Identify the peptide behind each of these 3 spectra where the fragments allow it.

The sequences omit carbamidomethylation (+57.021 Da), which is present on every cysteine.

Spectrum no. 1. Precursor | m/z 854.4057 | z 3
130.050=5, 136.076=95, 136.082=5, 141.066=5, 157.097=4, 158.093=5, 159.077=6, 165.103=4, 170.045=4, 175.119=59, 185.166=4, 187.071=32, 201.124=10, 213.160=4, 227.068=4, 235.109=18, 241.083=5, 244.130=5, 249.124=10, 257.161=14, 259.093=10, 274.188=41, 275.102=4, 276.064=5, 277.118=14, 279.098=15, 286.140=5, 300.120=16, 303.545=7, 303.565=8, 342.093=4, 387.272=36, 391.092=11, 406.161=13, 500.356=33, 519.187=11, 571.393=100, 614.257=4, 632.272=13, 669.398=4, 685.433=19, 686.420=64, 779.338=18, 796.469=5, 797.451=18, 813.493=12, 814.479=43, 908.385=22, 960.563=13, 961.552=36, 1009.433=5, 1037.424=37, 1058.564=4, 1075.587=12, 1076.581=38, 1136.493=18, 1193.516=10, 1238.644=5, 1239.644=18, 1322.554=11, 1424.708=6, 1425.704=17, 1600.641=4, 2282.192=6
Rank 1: KN(deam)CDLFEEVGEYDFQN(deam)ALIVR
Posterior probability: 98%
PTMs: deamidation on N2 and deamidation on N16; Molecular formula: C113H169N27O39S; Precursor mass error: +6.3 ppm; Cleavages seen: 18 of 20
Peaks accounted for: 571.393 y5, 136.076 imm Y, 686.420 y6, 175.119 y1, 814.479 y7, 274.188 y2, 1076.581 y9, 1037.424 b8, 961.552 y8, 387.272 y3, 500.356 y4, 187.071 internal GE, 908.385 b7, 779.338 b6, 797.451 y7-NH3, 1239.644 y10, 1136.493 b9, 1425.704 y12, 279.098 internal YD, 257.161 y2-NH3, 277.118 internal FE, 406.161 internal FEE, 632.272 b5, 1322.554 b11, 391.092 internal N(deam)CD, 519.187 b4, 259.093 internal EE, 249.124 internal FE-CO, 1193.516 b10, 159.077 internal GE-CO, 241.083 internal EE-H2O, 286.140 internal EVG, 158.093 y1-NH3, 244.130 b2, 276.064 internal N(deam)C, 1009.433 a8, 213.160 internal IV, 669.398 y6-NH3, 185.166 internal IV-CO, 1600.641 b13, 1058.564 y9-H2O, 157.097 internal VG, 614.257 b5-H2O

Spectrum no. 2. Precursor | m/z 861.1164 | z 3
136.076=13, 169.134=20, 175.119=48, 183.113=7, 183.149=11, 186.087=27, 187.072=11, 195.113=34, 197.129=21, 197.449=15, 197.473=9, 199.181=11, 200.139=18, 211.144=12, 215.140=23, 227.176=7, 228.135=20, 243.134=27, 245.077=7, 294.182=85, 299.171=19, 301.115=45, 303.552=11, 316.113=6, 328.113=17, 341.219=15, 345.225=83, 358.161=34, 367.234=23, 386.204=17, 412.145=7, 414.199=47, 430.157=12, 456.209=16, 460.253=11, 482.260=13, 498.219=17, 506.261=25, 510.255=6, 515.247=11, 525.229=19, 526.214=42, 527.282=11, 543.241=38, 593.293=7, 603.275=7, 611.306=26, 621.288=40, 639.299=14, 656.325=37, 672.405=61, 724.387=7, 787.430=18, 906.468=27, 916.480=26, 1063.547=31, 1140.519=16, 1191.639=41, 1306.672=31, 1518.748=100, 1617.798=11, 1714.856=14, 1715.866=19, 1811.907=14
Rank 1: IEDANLIPPVPDDKFQ(deam)DLVDAVR with an M+1 precursor
Posterior probability: 90%
PTMs: deamidation on Q16; Molecular formula: C115H182N28O39; Cleavages seen: 17 of 22
Peaks accounted for: 1518.748 y13, 294.182 internal PPV, 345.225 y3, 672.405 y6, 175.119 y1, 414.199 internal DANL, 301.115 internal DAN, 526.214 b5-NH3, 1191.639 y10, 621.288 internal PPVPDD, 543.241 b5, 656.325 b6, 195.113 internal PP, 358.161 b3, 1063.547 y9, 1306.672 y11, 186.087 internal AN, 243.134 b2, 906.468 y16^2+, 916.480 y8, 506.261 internal PPVPD, 215.140 a2, 197.129 internal PV, 228.135 internal NL, 169.134 internal PV-CO, 1715.866 y15 isotope, 299.171 internal ANL, 525.229 b5-H2O, 200.139 internal NL-CO, 787.430 y7, 328.113 internal PDD, 456.209 internal PDDK, 341.219 internal NLI, 1811.907 y16, 639.299 b6-NH3, 1714.856 y15, 430.157 internal EDAN, 211.144 internal IP, 199.181 internal LI-CO, 1617.798 y14, 187.072 internal DA, 460.253 y4, 515.247 a5, 183.149 internal IP-CO, 227.176 internal LI, 245.077 internal ED, 603.275 internal PDDKF, 316.113 internal EDA

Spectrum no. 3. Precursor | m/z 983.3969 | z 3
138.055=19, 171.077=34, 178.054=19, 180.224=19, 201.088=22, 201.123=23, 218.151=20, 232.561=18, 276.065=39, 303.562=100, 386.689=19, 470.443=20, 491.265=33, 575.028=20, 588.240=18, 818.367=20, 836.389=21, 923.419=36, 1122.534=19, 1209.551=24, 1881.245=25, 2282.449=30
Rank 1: CDEWSVNSGGN(deam)IECESAQSTEDCIAK with an M+1 precursor
Posterior probability: 30%
Alternative assignments: CDEWSVN(deam)SGGNIECESAQSTEDCIAK with an M+1 precursor, probability 30%
Peaks accounted for (best match): 276.065 b2, 923.419 y8, 491.265 y4, 1209.551 y11, 201.123 y2-NH3, 836.389 y7, 818.367 y7-H2O, 218.151 y2

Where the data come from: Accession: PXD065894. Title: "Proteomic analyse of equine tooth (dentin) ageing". The origin of the sample is Equus caballus. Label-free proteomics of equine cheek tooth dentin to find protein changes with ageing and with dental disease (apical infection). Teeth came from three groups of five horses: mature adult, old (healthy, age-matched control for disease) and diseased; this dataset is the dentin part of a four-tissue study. Conditions of this sample: material: dentin. Proteolytic enzyme: trypsin. Acquired on Q Exactive HF.